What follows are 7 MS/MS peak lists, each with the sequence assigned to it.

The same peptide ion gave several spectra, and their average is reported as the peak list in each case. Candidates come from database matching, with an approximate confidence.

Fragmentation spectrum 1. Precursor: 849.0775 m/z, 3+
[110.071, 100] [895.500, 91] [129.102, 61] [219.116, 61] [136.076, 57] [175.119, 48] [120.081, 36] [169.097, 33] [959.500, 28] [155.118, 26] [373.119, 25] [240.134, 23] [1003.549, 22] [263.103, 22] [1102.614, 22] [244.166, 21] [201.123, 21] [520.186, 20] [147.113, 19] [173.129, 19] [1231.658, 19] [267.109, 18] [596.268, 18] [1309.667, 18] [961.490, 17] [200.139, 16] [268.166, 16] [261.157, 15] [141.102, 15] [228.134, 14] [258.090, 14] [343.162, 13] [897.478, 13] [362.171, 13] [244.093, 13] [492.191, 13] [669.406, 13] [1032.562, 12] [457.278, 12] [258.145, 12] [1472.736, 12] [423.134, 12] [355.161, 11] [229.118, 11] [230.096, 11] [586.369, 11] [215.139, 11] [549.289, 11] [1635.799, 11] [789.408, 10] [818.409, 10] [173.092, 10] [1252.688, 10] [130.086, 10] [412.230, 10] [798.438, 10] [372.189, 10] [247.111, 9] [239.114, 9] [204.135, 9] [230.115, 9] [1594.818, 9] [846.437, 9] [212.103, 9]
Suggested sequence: KENIDFVYYGGYHPEM[+15.9949]GQILR
Probability correct: 0.90
Peak annotations:
[110.071, 100](H immonium) [895.500, 91](y8-CH4SO) [129.102, 61](none) [219.116, 61](none) [136.076, 57](Y immonium) [175.119, 48](y1) [120.081, 36](F immonium) [169.097, 33](none) [959.500, 28](y8) [155.118, 26](none) [373.119, 25](none) [240.134, 23](b2-H2O) [1003.549, 22](none) [263.103, 22](none) [1102.614, 22](none) [244.166, 21](none) [201.123, 21](none) [520.186, 20](none) [147.113, 19](none) [173.129, 19](none) [1231.658, 19](none) [267.109, 18](none) [596.268, 18](none) [1309.667, 18](y12-CH4SO) [961.490, 17](none) [200.139, 16](none) [268.166, 16](none) [261.157, 15](none) [141.102, 15](none) [228.134, 14](none) [258.090, 14](none) [343.162, 13](int NID) [897.478, 13](none) [362.171, 13](int DFV) [244.093, 13](none) [492.191, 13](none) [669.406, 13](y6-CH4SO) [1032.562, 12](y9-CH4SO) [457.278, 12](none) [258.145, 12](b2) [1472.736, 12](y13-CH4SO) [423.134, 12](none) [355.161, 11](b3-NH3) [229.118, 11](none) [230.096, 11](none) [586.369, 11](y5) [215.139, 11](none) [549.289, 11](none) [1635.799, 11](y14-CH4SO) [789.408, 10](none) [818.409, 10](none) [173.092, 10](none) [1252.688, 10](none) [130.086, 10](none) [412.230, 10](none) [798.438, 10](y7-CH4SO) [372.189, 10](b3) [247.111, 9](none) [239.114, 9](none) [204.135, 9](none) [230.115, 9](none) [1594.818, 9](none) [846.437, 9](b7) [212.103, 9](none)

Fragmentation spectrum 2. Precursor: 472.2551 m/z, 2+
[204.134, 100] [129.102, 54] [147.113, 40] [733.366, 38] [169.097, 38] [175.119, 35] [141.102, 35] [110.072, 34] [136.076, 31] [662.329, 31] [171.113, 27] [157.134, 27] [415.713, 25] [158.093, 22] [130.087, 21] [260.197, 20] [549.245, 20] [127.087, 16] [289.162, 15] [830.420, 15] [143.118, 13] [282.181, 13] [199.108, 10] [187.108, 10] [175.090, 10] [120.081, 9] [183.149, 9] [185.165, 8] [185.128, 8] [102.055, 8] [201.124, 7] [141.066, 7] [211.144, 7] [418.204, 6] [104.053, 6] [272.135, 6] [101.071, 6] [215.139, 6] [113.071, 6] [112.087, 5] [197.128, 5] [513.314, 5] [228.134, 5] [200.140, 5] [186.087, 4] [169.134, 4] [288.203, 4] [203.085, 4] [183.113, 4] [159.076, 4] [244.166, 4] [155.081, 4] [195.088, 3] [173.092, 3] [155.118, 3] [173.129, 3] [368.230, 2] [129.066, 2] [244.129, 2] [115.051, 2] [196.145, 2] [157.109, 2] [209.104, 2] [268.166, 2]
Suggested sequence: IPALMENR
Probability correct: 0.99
Peak annotations:
[204.134, 100](none) [129.102, 54](none) [147.113, 40](none) [733.366, 38](y6) [169.097, 38](none) [175.119, 35](y1) [141.102, 35](none) [110.072, 34](none) [136.076, 31](none) [662.329, 31](y5) [171.113, 27](none) [157.134, 27](none) [415.713, 25](y7^2) [158.093, 22](y1-NH3) [130.087, 21](none) [260.197, 20](none) [549.245, 20](y4) [127.087, 16](none) [289.162, 15](y2) [830.420, 15](y7) [143.118, 13](none) [282.181, 13](b3) [199.108, 10](none) [187.108, 10](none) [175.090, 10](none) [120.081, 9](none) [183.149, 9](a2) [185.165, 8](none) [185.128, 8](none) [102.055, 8](E immonium) [201.124, 7](none) [141.066, 7](none) [211.144, 7](b2) [418.204, 6](y3) [104.053, 6](M immonium) [272.135, 6](y2-NH3) [101.071, 6](none) [215.139, 6](none) [113.071, 6](none) [112.087, 5](R-NH3 immonium) [197.128, 5](none) [513.314, 5](none) [228.134, 5](none) [200.140, 5](none) [186.087, 4](none) [169.134, 4](none) [288.203, 4](none) [203.085, 4](none) [183.113, 4](none) [159.076, 4](none) [244.166, 4](none) [155.081, 4](none) [195.088, 3](none) [173.092, 3](none) [155.118, 3](none) [173.129, 3](none) [368.230, 2](none) [129.066, 2](none) [244.129, 2](none) [115.051, 2](none) [196.145, 2](none) [157.109, 2](y1-H2O) [209.104, 2](none) [268.166, 2](none)

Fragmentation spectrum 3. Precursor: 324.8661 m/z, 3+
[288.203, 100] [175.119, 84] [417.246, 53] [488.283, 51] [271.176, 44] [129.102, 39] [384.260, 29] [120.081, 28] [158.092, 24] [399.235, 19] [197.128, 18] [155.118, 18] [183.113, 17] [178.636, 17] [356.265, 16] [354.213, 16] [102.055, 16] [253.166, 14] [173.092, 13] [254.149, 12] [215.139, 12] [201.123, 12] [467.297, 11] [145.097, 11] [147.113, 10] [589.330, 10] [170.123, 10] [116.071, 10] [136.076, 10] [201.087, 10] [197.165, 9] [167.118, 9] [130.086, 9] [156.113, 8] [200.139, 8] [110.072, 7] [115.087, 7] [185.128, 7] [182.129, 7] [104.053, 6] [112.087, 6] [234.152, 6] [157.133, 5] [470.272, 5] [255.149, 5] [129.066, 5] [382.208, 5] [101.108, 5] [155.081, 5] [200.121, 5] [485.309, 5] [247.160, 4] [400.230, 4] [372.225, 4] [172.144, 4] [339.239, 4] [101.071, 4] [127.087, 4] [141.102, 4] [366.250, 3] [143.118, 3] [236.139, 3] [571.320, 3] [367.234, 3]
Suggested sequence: KAAITAEIR
Probability correct: 0.99
Peak annotations:
[288.203, 100](y2) [175.119, 84](y1) [417.246, 53](y3) [488.283, 51](y4) [271.176, 44](b3) [129.102, 39](none) [384.260, 29](b4) [120.081, 28](none) [158.092, 24](y1-NH3) [399.235, 19](y3-H2O) [197.128, 18](int IT-H2O) [155.118, 18](none) [183.113, 17](b2-NH3) [178.636, 17](none) [356.265, 16](a4) [354.213, 16](none) [102.055, 16](E immonium) [253.166, 14](b3-H2O) [173.092, 13](int TA) [254.149, 12](b3-NH3) [215.139, 12](int IT) [201.123, 12](none) [467.297, 11](b5-H2O) [145.097, 11](int TA-CO) [147.113, 10](none) [589.330, 10](y5) [170.123, 10](none) [116.071, 10](none) [136.076, 10](none) [201.087, 10](int AE) [197.165, 9](none) [167.118, 9](none) [130.086, 9](none) [156.113, 8](none) [200.139, 8](b2) [110.072, 7](none) [115.087, 7](none) [185.128, 7](int AI) [182.129, 7](b2-H2O) [104.053, 6](none) [112.087, 6](R-NH3 immonium) [234.152, 6](b5-H2O^2) [157.133, 5](int AI-CO) [470.272, 5](y4-H2O) [255.149, 5](b3-NH3 isotope) [129.066, 5](none) [382.208, 5](none) [101.108, 5](a1) [155.081, 5](int TA-H2O) [200.121, 5](y3-H2O^2) [485.309, 5](b5) [247.160, 4](none) [400.230, 4](none) [372.225, 4](none) [172.144, 4](a2) [339.239, 4](none) [101.071, 4](none) [127.087, 4](b3-H2O^2) [141.102, 4](none) [366.250, 3](b4-H2O) [143.118, 3](none) [236.139, 3](none) [571.320, 3](y5-H2O) [367.234, 3](b4-NH3)

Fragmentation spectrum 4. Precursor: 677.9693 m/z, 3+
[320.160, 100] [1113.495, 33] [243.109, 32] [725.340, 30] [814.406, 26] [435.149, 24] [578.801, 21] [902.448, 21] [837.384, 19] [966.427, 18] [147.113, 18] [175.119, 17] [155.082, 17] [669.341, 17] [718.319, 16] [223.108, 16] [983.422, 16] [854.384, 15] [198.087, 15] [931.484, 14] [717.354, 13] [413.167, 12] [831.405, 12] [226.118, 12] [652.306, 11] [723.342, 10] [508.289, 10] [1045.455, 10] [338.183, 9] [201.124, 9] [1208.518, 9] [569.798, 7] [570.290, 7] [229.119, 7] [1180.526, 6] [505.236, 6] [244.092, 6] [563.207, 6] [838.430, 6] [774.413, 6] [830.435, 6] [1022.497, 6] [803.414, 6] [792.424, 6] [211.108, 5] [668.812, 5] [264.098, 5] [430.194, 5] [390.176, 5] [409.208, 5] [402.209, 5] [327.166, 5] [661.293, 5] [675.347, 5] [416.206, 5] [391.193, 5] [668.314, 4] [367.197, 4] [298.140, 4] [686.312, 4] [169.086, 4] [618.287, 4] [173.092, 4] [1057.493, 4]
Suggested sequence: IRDEM[+15.9949]GLAM[+15.9949]EEGC[+57.0215]GIYR
Probability correct: 0.99
Peak annotations:
[320.160, 100](none) [1113.495, 33](none) [243.109, 32](none) [725.340, 30](y6) [814.406, 26](none) [435.149, 24](none) [578.801, 21](none) [902.448, 21](b8) [837.384, 19](none) [966.427, 18](none) [147.113, 18](none) [175.119, 17](y1) [155.082, 17](none) [669.341, 17](none) [718.319, 16](b6) [223.108, 16](none) [983.422, 16](y8) [854.384, 15](y7) [198.087, 15](none) [931.484, 14](none) [717.354, 13](none) [413.167, 12](none) [831.405, 12](b7) [226.118, 12](none) [652.306, 11](none) [723.342, 10](none) [508.289, 10](y4) [1045.455, 10](none) [338.183, 9](y2) [201.124, 9](none) [1208.518, 9](none) [569.798, 7](none) [570.290, 7](none) [229.119, 7](none) [1180.526, 6](none) [505.236, 6](none) [244.092, 6](none) [563.207, 6](none) [838.430, 6](none) [774.413, 6](none) [830.435, 6](none) [1022.497, 6](none) [803.414, 6](a7) [792.424, 6](none) [211.108, 5](none) [668.812, 5](none) [264.098, 5](none) [430.194, 5](none) [390.176, 5](none) [409.208, 5](none) [402.209, 5](none) [327.166, 5](none) [661.293, 5](b5) [675.347, 5](none) [416.206, 5](b7^2) [391.193, 5](none) [668.314, 4](y5) [367.197, 4](none) [298.140, 4](none) [686.312, 4](y12^2) [169.086, 4](none) [618.287, 4](none) [173.092, 4](none) [1057.493, 4](none)

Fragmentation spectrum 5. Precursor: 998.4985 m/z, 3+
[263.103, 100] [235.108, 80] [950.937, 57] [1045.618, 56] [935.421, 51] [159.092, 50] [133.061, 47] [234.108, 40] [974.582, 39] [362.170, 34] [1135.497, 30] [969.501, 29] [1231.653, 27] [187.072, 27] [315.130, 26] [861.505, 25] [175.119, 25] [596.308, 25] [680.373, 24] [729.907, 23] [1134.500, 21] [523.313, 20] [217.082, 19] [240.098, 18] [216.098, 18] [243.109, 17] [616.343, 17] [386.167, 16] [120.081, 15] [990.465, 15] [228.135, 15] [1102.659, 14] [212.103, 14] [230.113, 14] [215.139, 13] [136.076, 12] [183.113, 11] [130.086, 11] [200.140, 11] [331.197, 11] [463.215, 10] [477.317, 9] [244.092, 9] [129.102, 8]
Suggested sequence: ILHIQQQLAGEQVALSDEVNQSEQTTN
Probability correct: 0.90
Peak annotations:
[263.103, 100](none) [235.108, 80](none) [950.937, 57](none) [1045.618, 56](b9) [935.421, 51](none) [159.092, 50](none) [133.061, 47](y1) [234.108, 40](y2) [974.582, 39](b8) [362.170, 34](none) [1135.497, 30](none) [969.501, 29](none) [1231.653, 27](none) [187.072, 27](none) [315.130, 26](int GEQ) [861.505, 25](b7) [175.119, 25](none) [596.308, 25](none) [680.373, 24](b12^2) [729.907, 23](b13^2) [1134.500, 21](none) [523.313, 20](b9^2) [217.082, 19](y2-NH3) [240.098, 18](none) [216.098, 18](y2-H2O) [243.109, 17](none) [616.343, 17](b11^2) [386.167, 16](int AGEQ) [120.081, 15](none) [990.465, 15](none) [228.135, 15](none) [1102.659, 14](none) [212.103, 14](none) [230.113, 14](none) [215.139, 13](none) [136.076, 12](none) [183.113, 11](none) [130.086, 11](none) [200.140, 11](none) [331.197, 11](none) [463.215, 10](y4) [477.317, 9](b4) [244.092, 9](none) [129.102, 8](none)

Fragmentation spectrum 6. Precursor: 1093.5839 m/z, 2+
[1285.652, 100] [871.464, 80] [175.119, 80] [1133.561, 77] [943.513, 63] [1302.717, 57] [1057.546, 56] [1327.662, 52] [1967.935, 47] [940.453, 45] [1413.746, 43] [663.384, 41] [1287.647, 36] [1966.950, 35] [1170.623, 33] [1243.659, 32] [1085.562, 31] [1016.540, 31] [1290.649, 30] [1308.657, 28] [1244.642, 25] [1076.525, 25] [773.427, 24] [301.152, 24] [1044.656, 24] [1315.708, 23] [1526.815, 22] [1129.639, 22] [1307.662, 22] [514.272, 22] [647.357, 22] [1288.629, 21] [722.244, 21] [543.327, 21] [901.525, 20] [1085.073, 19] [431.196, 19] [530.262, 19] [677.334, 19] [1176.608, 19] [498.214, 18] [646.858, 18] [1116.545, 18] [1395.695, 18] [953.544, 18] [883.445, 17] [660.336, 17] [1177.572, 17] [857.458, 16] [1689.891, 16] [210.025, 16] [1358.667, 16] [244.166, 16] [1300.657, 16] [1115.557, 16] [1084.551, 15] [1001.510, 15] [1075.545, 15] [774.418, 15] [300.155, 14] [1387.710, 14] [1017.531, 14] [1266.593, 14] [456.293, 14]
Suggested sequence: KGDPVYLKDIWPSAQEIAR
Probability correct: 0.99
Peak annotations:
[1285.652, 100](y11) [871.464, 80](y8) [175.119, 80](y1) [1133.561, 77](none) [943.513, 63](y16^2) [1302.717, 57](none) [1057.546, 56](y9) [1327.662, 52](none) [1967.935, 47](none) [940.453, 45](none) [1413.746, 43](y12) [663.384, 41](none) [1287.647, 36](none) [1966.950, 35](none) [1170.623, 33](y10) [1243.659, 32](none) [1085.562, 31](precursor-NH3^2 isotope) [1016.540, 31](b9) [1290.649, 30](none) [1308.657, 28](none) [1244.642, 25](none) [1076.525, 25](none) [773.427, 24](b7) [301.152, 24](b3) [1044.656, 24](none) [1315.708, 23](b11) [1526.815, 22](y13) [1129.639, 22](b10) [1307.662, 22](none) [514.272, 22](none) [647.357, 22](none) [1288.629, 21](none) [722.244, 21](none) [543.327, 21](none) [901.525, 20](b8) [1085.073, 19](precursor-NH3^2) [431.196, 19](none) [530.262, 19](none) [677.334, 19](none) [1176.608, 19](none) [498.214, 18](none) [646.858, 18](none) [1116.545, 18](none) [1395.695, 18](none) [953.544, 18](none) [883.445, 17](none) [660.336, 17](b6) [1177.572, 17](none) [857.458, 16](none) [1689.891, 16](y14) [210.025, 16](none) [1358.667, 16](none) [244.166, 16](none) [1300.657, 16](none) [1115.557, 16](none) [1084.551, 15](none) [1001.510, 15](none) [1075.545, 15](none) [774.418, 15](y7) [300.155, 14](none) [1387.710, 14](none) [1017.531, 14](b9 isotope) [1266.593, 14](none) [456.293, 14](none)

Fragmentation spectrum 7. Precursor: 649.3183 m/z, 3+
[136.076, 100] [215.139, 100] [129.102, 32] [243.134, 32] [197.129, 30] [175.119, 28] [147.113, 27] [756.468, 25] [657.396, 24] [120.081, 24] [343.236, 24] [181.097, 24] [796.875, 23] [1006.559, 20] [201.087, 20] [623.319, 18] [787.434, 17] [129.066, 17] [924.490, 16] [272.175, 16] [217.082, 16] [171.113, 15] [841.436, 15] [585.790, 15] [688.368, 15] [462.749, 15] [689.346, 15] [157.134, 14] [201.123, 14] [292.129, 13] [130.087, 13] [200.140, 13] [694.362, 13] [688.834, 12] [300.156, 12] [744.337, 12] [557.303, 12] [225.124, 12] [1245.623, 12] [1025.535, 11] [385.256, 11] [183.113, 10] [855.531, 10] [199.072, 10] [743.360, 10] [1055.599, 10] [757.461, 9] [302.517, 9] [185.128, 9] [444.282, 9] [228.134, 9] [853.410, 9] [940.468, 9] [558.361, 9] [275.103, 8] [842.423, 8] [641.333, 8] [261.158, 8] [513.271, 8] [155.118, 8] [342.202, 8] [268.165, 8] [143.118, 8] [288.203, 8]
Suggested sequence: IGEYTN[+0.9840]AAGQVFHGDIPR
Probability correct: 0.99
Peak annotations:
[136.076, 100](Y immonium) [215.139, 100](none) [129.102, 32](none) [243.134, 32](none) [197.129, 30](none) [175.119, 28](y1) [147.113, 27](none) [756.468, 25](none) [657.396, 24](none) [120.081, 24](F immonium) [343.236, 24](none) [181.097, 24](none) [796.875, 23](none) [1006.559, 20](none) [201.087, 20](none) [623.319, 18](none) [787.434, 17](none) [129.066, 17](none) [924.490, 16](none) [272.175, 16](y2) [217.082, 16](none) [171.113, 15](b2) [841.436, 15](y7) [585.790, 15](none) [688.368, 15](none) [462.749, 15](none) [689.346, 15](none) [157.134, 14](none) [201.123, 14](none) [292.129, 13](none) [130.087, 13](none) [200.140, 13](none) [694.362, 13](y6) [688.834, 12](none) [300.156, 12](b3) [744.337, 12](none) [557.303, 12](y5) [225.124, 12](none) [1245.623, 12](none) [1025.535, 11](none) [385.256, 11](y3) [183.113, 10](none) [855.531, 10](none) [199.072, 10](none) [743.360, 10](none) [1055.599, 10](none) [757.461, 9](none) [302.517, 9](none) [185.128, 9](none) [444.282, 9](none) [228.134, 9](none) [853.410, 9](none) [940.468, 9](none) [558.361, 9](none) [275.103, 8](none) [842.423, 8](none) [641.333, 8](none) [261.158, 8](none) [513.271, 8](none) [155.118, 8](none) [342.202, 8](none) [268.165, 8](none) [143.118, 8](a2) [288.203, 8](none)

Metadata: Sample from Escherichia coli. Ion dissociation was performed by HCD.